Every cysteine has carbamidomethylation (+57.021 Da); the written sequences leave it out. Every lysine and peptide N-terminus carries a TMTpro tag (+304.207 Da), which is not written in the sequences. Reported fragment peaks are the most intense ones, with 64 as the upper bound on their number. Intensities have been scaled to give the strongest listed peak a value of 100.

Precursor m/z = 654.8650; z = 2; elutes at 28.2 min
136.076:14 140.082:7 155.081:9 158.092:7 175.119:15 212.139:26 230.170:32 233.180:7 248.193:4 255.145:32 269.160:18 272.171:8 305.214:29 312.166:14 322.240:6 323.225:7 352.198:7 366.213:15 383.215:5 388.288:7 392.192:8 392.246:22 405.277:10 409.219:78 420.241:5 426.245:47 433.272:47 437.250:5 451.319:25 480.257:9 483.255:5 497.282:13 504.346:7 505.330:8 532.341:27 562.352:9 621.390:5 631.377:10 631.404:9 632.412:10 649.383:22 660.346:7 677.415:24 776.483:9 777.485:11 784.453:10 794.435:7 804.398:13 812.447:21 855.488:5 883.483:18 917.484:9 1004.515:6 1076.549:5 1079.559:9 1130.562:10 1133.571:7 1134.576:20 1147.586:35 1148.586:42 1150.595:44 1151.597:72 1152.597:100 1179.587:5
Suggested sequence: SLGSYAPGPR, 99%
Elemental formula: C52[13C]7H94N14[15N]2O17
Calculated mass: 1307.7158 Da
Explained intensity: 38%
Bonds covered: 8 of 9
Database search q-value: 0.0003
Order not fixed by the main ion series: P7-G8
Annotated peaks: {"y1 +R": 175.119, "y2 +P": 272.171, "y4 +PG": 426.245, "y5 +A": 497.282, "y6 +Y": 660.346, "y8 +GS": 804.398, "y9 +L": 917.484, "b1 +S": 392.246, "b2 +L": 505.330, "b3 +G": 562.352, "b4 +S": 649.383, "b5 +Y": 812.447, "b6 +A": 883.483, "y1-NH3": 158.092, "y2-NH3": 255.145, "y3-NH3": 312.166, "y4-NH3": 409.219, "y5-NH3": 480.257, "b4-H2O": 631.377, "b5-H2O": 794.435, "a4": 621.390, "a5": 784.453, "a6": 855.488, "Y immonium": 136.076, "whole tag": 305.214}

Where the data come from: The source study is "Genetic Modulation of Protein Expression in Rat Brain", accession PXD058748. Origin (species): Rattus norvegicus. Recorded for this sample: material: whole brain. Enzyme used for proteolysis: trypsin. How were the spectra acquired? On Orbitrap Fusion, using HCD.